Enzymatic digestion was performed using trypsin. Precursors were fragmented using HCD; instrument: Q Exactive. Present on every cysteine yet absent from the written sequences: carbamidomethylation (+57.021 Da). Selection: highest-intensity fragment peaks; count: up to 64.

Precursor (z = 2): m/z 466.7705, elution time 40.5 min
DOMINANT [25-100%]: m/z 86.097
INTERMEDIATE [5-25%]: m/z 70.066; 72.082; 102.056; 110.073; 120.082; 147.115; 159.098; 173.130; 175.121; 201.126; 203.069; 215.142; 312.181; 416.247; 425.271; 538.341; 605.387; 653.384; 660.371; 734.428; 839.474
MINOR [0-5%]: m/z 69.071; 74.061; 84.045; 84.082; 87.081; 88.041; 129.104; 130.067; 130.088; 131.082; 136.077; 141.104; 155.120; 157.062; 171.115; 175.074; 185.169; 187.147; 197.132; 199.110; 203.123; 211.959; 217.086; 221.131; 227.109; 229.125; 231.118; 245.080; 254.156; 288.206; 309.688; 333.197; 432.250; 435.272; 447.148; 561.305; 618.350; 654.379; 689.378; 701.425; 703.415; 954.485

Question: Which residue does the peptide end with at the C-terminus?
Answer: R, arginine.

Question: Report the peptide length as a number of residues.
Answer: It has 8 residues.

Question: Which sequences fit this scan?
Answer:
- TPEGIFLR, probability 0.98

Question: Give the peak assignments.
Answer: immonium L/I 86.097; immonium P 70.066; immonium F 120.082; y1 175.121; y7 2+ 416.247; y5 605.387; y6 734.428; immonium E 102.056; b2 199.110; a2 171.115; a1 74.061; immonium E-H2O 84.045; y3 435.272; y2 288.206

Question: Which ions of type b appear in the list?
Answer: b2.

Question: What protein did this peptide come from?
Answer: Golgi-specific brefeldin A-resistance guanine nucleotide exchange factor 1 (GBF1, Q92538), residues 910 to 917.

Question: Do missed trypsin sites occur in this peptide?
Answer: None present.